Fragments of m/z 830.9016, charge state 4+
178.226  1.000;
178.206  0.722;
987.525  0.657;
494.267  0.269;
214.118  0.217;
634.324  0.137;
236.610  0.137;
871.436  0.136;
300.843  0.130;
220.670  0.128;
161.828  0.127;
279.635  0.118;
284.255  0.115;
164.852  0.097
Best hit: VNLFTDFDKYMTISDEWDIPEK(+114.04)QPFK
Confidence: tentative, 45%
Could also be: VNLFTDFDKYMTISDEWDIPEKQPFK(+114.04) - doubtful, 15%; anything else - tentative, 40%
Same sequence; the site is what is uncertain.
Neutral mass: 3319.577 Da
Peak identities for the first candidate: y_7 (987.525), y_7++ (494.267), b_2 (214.118)

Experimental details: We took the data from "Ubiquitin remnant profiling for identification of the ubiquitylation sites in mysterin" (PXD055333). The sample was obtained from Homo sapiens. Sample details: strain: HEK293T; material: cells; genotype: mysterin wild type overexpression; extract: K-ε-GG ubiquitin remnant peptide enrichment. The digestion used trypsin. Instrument and fragmentation method: Orbitrap Fusion Lumos, HCD.